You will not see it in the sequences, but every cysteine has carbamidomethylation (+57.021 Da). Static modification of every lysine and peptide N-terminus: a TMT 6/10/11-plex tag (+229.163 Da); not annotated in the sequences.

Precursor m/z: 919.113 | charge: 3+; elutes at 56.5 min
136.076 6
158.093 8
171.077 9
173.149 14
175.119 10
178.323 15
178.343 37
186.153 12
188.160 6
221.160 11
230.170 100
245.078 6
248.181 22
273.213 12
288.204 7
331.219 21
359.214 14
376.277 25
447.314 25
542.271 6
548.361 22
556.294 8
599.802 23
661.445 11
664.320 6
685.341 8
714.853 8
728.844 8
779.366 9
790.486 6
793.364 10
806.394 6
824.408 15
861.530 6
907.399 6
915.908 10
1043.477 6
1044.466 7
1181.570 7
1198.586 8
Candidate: EM(+15.99)NERLEDEEEMNAELTAK
Estimated confidence: 0.45
Lower-ranked matches: EMNERLEDEEEM(+15.99)NAELTAK (confidence 0.40)
The doubt is over which residue is modified.
Peak labels for the first candidate: 230.170 = tag ion; 331.219 = a1; 359.214 = b1; 376.277 = y1; 447.314 = y2; 548.361 = y3; 556.294 = b3-CH4SO; 661.445 = y4; 685.341 = b4-CH4SO; 790.486 = y5; 861.530 = y6; 1198.586 = b8-CH4SO

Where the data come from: The biological source of the sample is Homo sapiens. The study screens proteins in lower extremity arteries from patients with type 2 diabetes and from non-diabetic controls to find therapeutic targets for diabetic vascular complications. Three diabetic and three control artery samples, obtained at amputation, were labelled with a 6-plex TMT and measured together in repeated injections. The sample: material: lower extremity artery. Digest: trypsin. Data were collected with HCD fragmentation on TripleTOF 5600.